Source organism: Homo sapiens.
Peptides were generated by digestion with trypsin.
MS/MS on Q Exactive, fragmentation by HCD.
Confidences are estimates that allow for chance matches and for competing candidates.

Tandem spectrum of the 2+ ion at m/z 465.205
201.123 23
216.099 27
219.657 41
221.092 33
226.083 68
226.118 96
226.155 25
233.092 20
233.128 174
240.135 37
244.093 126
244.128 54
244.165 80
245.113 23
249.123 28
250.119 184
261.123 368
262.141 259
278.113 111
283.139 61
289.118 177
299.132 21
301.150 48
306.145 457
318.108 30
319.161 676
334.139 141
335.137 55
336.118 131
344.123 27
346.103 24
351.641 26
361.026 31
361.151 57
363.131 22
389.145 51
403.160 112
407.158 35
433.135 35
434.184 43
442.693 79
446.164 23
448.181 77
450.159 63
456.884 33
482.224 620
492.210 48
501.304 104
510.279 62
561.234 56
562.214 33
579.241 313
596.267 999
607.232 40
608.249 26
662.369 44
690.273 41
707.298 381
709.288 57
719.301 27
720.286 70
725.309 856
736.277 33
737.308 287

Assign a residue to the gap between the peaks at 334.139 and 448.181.
The separation is 114.042, consistent with asparagine (N) at residue mass 114.043.

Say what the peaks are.
262.141 y2 +DK; 319.161 y3 +G; 482.224 y4 +Y; 596.267 y5 +N; 725.309 y6 +E; 334.139 b2 +(cam)-FE; 448.181 b3 +N; 244.128 y2-H2O; 245.113 y2-NH3; 301.150 y3-H2O; 579.241 y5-NH3; 707.298 y6-H2O; 306.145 a2; 216.099 EN-CO internal; 221.092 YG internal; 226.083 EN-H2O internal; 244.093 EN internal; 250.119 NY-CO internal; 278.113 NY internal; 335.137 NYG internal; 336.118 YGD internal; 389.145 ENY-H2O internal; 407.158 ENY internal; 450.159 NYGD internal

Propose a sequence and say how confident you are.
(cam)-FENYGDK, probable

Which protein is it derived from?
Heterogeneous nuclear ribonucleoprotein U-like protein 1 (HNRNPUL1, Q9BUJ2), residues 316 to 322.

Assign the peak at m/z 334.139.
The identity of the m/z 334.139 peak is b2: the first 2 residues (FE), charge 1+.